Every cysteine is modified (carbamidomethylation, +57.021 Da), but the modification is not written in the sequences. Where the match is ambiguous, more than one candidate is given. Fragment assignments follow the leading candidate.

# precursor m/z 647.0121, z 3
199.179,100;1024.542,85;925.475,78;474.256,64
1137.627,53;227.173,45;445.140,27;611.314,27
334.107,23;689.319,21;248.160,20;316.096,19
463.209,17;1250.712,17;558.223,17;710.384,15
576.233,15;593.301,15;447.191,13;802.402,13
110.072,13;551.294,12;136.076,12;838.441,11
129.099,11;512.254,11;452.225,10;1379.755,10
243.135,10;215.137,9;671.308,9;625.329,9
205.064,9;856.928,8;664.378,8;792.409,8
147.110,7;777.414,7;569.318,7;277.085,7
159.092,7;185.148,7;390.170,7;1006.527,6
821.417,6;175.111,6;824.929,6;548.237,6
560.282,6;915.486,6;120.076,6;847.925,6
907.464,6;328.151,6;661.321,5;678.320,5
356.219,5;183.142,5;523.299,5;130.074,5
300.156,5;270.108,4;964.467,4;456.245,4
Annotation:
| m/z | ion |
|---|---|
| 110.072 | H immonium |
| 199.179 | a2 |
| 205.064 | internal-GM[Oxidation] |
| 227.173 | b2 |
| 243.135 | internal-LE |
| 248.160 | y2 |
| 277.085 | internal-M[Oxidation]E |
| 300.156 | internal-LEG |
| 316.096 | internal-EGM[Oxidation]-H2O |
| 328.151 | internal-PET |
| 334.107 | internal-EGM[Oxidation] |
| 356.219 | b3 |
| 390.170 | internal-M[Oxidation]EL |
| 447.191 | internal-LEGM[Oxidation] |
| 452.225 | internal-SQVH |
| 456.245 | y4-H2O |
| 474.256 | y4 |
| 569.318 | y10++ |
| 593.301 | y5-H2O |
| 611.314 | y5 |
| 661.321 | a6 |
| 671.308 | b6-H2O |
| 689.319 | b6 |
| 710.384 | y6 |
| 792.409 | y14++ |
| 802.402 | b7 |
| 821.417 | y7-NH3 |
| 824.929 | y15-CH4SO++ |
| 838.441 | y7 |
| 847.925 | y15-H2O++ |
| 856.928 | y15++ |
| 907.464 | y8-H2O |
| 915.486 | b8 |
| 925.475 | y8 |
| 1006.527 | y9-H2O |
| 1024.542 | y9 |
| 1137.627 | y10 |
| 1250.712 | y11 |
| 1379.755 | y12 |
Candidates:
1. LLEGM[Oxidation]ELIVSQVHPETK (0.99)
Mods: oxidation on M5; Monoisotopic mass: 1938.0132 Da; Precursor error: +0.6 ppm; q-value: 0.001; Protein match: Prolactin (PRL, P01236); Species: Homo sapiens; Observed mass: 1938.014 Da; Residues the ladder does not order: G4-M5, P14-E15, T16-K17

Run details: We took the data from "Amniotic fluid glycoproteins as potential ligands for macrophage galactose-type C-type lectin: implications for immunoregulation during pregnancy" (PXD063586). The biological source of the sample is Homo sapiens. The study tests whether human amniotic fluid glycoproteins bind the macrophage galactose-type C-type lectin (MGL, CLEC10A), a possible immunoregulatory route during pregnancy. Amniotic fluid proteins were isolated by MGL pull-down and by the GalNAc-binding lectins WFL and VVL, and identified by LC-MS/MS. MGL-isolated proteins were also separated by gel into fractions. The sample: material: amniotic fluid. Peptides were produced with trypsin as the protease. Mass spectrometer: Orbitrap Exploris 480.